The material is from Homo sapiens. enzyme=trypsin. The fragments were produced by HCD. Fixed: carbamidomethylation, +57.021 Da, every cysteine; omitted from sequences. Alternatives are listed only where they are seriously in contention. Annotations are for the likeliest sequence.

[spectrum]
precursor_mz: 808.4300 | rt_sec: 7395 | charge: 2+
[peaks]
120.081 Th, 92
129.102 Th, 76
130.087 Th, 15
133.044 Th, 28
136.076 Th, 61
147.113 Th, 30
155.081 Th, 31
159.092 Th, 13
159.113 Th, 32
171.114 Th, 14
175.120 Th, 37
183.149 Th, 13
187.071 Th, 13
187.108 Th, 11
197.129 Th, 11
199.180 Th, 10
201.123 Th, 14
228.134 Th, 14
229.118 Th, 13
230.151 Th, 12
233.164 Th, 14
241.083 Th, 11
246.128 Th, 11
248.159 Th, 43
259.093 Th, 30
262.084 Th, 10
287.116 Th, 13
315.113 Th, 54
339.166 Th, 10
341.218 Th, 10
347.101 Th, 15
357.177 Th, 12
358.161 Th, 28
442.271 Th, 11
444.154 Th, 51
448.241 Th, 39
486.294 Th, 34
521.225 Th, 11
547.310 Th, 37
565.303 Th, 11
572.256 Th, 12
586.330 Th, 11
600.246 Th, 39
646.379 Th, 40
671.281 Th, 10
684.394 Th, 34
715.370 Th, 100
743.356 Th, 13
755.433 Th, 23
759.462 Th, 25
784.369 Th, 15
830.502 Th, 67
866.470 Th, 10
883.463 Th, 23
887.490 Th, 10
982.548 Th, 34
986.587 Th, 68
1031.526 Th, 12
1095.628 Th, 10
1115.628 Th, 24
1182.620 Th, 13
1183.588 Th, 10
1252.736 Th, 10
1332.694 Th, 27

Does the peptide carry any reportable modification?
Yep: deamidation on Q14.

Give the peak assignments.
| m/z | ion |
|---|---|
| 129.102 | y1-H2O |
| 130.087 | y1-NH3 |
| 133.044 | C(cam) immonium |
| 147.113 | y1 |
| 159.113 | a2 |
| 187.108 | b2 |
| 228.134 | internal-GVA |
| 230.151 | y2-H2O |
| 248.159 | y2 |
| 315.113 | internal-PGC |
| 341.218 | internal-GVAL |
| 347.101 | internal-GCE |
| 357.177 | internal-EGVA |
| 444.154 | internal-PGCE |
| 448.241 | y4 |
| 547.310 | y5 |
| 600.246 | internal-PGCEGV |
| 646.379 | y6 |
| 715.370 | y14^2 |
| 759.462 | y7 |
| 830.502 | y8 |
| 986.587 | y10 |
| 1115.628 | y11 |
| 1332.694 | y13 |

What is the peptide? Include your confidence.
SVPGCEGVALVVAQ(deam)TK (90%)

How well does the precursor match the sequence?
The error is +10.4 ppm relative to the theoretical m/z of 808.4216.

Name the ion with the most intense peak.
Ion: y14^2. m/z: 715.370. Corresponds to the last 14 residues (PGCEGVALVVAQTK), charge 2+.

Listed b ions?
b2.